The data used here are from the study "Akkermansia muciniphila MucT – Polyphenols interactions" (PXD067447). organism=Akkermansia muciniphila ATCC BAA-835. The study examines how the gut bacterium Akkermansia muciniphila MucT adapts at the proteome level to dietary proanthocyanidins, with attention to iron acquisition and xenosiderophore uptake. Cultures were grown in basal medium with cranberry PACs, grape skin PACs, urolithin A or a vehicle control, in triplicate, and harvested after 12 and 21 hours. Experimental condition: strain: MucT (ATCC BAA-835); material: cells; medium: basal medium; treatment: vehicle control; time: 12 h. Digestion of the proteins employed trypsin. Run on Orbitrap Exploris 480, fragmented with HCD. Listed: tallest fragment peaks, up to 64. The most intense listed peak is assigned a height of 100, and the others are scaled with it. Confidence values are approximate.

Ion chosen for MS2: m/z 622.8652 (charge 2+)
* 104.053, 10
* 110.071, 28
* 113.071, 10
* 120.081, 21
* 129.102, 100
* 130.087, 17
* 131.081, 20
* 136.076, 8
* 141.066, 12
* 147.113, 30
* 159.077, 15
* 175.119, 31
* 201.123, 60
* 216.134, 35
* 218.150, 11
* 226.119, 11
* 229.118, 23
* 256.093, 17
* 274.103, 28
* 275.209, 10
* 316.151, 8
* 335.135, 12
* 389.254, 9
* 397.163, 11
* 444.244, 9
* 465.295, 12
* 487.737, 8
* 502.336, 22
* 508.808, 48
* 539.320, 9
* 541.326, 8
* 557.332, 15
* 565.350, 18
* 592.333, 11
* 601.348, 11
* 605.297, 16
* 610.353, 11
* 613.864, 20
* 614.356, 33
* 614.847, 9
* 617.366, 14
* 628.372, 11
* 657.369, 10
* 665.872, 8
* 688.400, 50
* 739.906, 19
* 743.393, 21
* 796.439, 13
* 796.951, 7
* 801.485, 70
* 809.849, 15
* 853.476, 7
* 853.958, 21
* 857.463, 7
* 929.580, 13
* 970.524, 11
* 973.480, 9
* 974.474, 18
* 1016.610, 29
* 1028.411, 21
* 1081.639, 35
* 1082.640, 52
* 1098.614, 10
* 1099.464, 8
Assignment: DLSKLADLNKK
Chance of being right: 0.99
Close rivals: nothing close
Modified residues: none
Elemental formula: C54H97N15O18
Precursor error: +1.8 ppm
Explained intensity: 56%
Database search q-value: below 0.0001
Source protein: Redoxin domain protein (Amuc_2173, B2UPV2)
Observed mass: 1243.716 Da
Residues whose order the peaks leave open: none
Annotation: 147.113 = y(1) | 275.209 = y(2) | 389.254 = y(3) | 502.336 = y(4) | 617.366 = y(5) | 688.400 = y(6) | 801.485 = y(7) | 929.580 = y(8) | 465.295 = y(8) 2+ | 1016.610 = y(9) | 508.808 = y(9) 2+ | 565.350 = y(10) 2+ | 229.118 = b(2) | 316.151 = b(3) | 444.244 = b(4) | 557.332 = b(5) | 628.372 = b(6) | 743.393 = b(7) | 970.524 = b(9) | 1098.614 = b(10) | 129.102 = y(1)-H2O | 130.087 = y(1)-NH3 | 539.320 = b(5)-H2O | 610.353 = b(6)-H2O | 201.123 = a(2) | 613.864 = precursor-H2O 2+ | 614.356 = precursor-NH3 2+ | 216.134 = internal-SK